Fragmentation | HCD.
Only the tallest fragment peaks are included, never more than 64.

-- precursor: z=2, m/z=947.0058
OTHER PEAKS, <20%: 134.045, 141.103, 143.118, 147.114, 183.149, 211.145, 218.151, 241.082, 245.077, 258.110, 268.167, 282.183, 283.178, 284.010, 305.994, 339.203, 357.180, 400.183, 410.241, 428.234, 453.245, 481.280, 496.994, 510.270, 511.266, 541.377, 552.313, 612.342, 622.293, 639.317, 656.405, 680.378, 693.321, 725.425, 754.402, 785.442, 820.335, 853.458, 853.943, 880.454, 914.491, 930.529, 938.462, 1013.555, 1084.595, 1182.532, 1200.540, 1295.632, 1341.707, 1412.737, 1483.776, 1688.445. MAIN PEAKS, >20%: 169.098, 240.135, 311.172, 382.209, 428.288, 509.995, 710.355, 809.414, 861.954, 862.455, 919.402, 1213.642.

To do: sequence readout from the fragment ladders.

Charge 2+ and m/z 947.0058 put the neutral mass of the precursor at 1891.997 Da.

From a start of water plus a proton (19.018), the y ions read from the C-terminal end:
y1 147.114: +128.096 = K
y2 218.151: +71.037 = A
y4 428.288: +210.137 = possibly L/I + P
y5 541.377: +113.089 = L/I
y6 656.405: +115.028 = D
y7 785.442: +129.037 = E
y8 914.491: +129.049 = E
y9 1013.555: +99.064 = V
y10 1084.595: +71.040 = A
y11 1213.642: +129.047 = E
y12 1341.707: +128.065 = Q
y13 1412.737: +71.030 = A
y14 1483.776: +71.039 = A
From the end of the y ladder to the whole peptide (MH+): 409.23 = a gap (residues unknown)

Starting from a proton (1.007), the b series reads from the N-terminus:
b? 268.167: +267.160 = a gap (residues unknown)
b? 339.203: +71.036 = A
b? 410.241: +71.038 = A
b? 481.280: +71.039 = A
b? 552.313: +71.033 = A
b? 680.378: +128.065 = Q
b? 809.414: +129.036 = E
b? 880.454: +71.040 = A

Putting the steps together: [gap 267.160]AAAAQEAVEEDL[gap 210.137]AK. This is not a full sequence. L stands for leucine or isoleucine, which have the same mass.

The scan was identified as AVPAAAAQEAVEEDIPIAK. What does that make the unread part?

- AVP: calculated 267.158, observed 267.160
- PI: calculated 210.137, observed 210.137
Its calculated mass is 1891.989 Da, and the precursor gives 1891.997.

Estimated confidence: 99%
Marked peaks:
  141.103 int. PA-CO
  143.118 a2
  147.114 y1
  169.098 int. PA
  183.149 int. IP-CO
  211.145 int. IP
  218.151 y2
  240.135 int. PAA
  245.077 int. ED
  258.110 int. QE
  268.167 b3
  282.183 int. PIA
  311.172 int. PAAA
  339.203 b4
  382.209 int. PAAAA
  400.183 int. AAQE
  410.241 b5
  428.288 y4
  481.280 b6
  510.270 int. PAAAAQ
  541.377 y5
  552.313 b7
  656.405 y6
  680.378 b8
  785.442 y7
  809.414 b9
  861.954 y17 2+
  862.455 b10-H2O
  880.454 b10
  914.491 y8
  1013.555 y9
  1084.595 y10
  1213.642 y11
  1341.707 y12
  1412.737 y13
  1483.776 y14